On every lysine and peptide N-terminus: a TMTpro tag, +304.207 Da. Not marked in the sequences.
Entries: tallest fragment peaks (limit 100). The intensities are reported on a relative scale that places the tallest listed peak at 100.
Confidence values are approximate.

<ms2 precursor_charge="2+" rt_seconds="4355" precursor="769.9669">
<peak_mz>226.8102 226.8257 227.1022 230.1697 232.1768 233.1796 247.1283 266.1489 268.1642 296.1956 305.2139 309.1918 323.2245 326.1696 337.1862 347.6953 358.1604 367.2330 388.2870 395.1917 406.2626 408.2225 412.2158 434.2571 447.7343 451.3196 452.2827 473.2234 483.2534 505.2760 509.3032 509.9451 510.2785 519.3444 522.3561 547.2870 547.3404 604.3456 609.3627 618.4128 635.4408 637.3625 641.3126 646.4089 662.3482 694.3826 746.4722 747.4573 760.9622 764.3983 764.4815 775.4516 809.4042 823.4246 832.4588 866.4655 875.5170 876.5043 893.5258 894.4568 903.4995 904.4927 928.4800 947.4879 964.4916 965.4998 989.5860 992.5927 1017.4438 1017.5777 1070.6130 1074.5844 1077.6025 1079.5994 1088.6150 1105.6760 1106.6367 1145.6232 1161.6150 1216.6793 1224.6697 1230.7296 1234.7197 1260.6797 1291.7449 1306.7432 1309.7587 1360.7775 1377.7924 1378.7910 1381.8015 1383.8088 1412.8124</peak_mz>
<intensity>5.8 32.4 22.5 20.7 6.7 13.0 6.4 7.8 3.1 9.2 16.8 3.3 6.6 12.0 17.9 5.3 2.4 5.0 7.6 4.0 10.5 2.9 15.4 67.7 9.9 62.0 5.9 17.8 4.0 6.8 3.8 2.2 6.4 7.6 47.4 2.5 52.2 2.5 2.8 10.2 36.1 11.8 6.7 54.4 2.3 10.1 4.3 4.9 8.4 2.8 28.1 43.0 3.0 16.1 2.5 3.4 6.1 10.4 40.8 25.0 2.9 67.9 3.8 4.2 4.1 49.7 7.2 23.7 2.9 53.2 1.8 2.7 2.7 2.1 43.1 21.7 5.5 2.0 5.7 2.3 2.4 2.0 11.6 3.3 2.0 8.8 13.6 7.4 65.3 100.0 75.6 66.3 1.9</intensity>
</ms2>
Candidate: ELVEELAK (very high)
Monoisotopic mass: 1537.9213 Da; Mass error: -1.3 ppm; Bonds covered: 7 of 7; From protein: Chaperone protein DnaJ (dnaJ, Q6MGQ2); Residues: 305-312; Species: Bdellovibrio bacteriovorus; Order not shown by the fragments: none
Marked peaks: y1 at 451.3196 | y2 at 522.3561 | y3 at 635.4408 | y4 at 764.4815 | y5 at 893.5258 | y6 at 992.5927 | y7 at 1105.6760 | b1 at 434.2571 | b2 at 547.3404 | b3 at 646.4089 | b4 at 775.4516 | b5 at 904.4927 | b6 at 1017.5777 | b7 at 1088.6150 | y4-H2O at 746.4722 | y4-NH3 at 747.4573 | y5-H2O at 875.5170 | y5-NH3 at 876.5043 | b7-H2O at 1070.6130 | a1 at 406.2626 | a2 at 519.3444 | a3 at 618.4128 | a6 at 989.5860 | precursor-H2O++ at 760.9622 | int(VEE) at 358.1604 | whole tag at 305.2139

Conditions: Organism of origin: Bdellovibrio bacteriovorus HD100. The protein sample was treated with trypsin for digestion. Spectrometer: Orbitrap Fusion Lumos.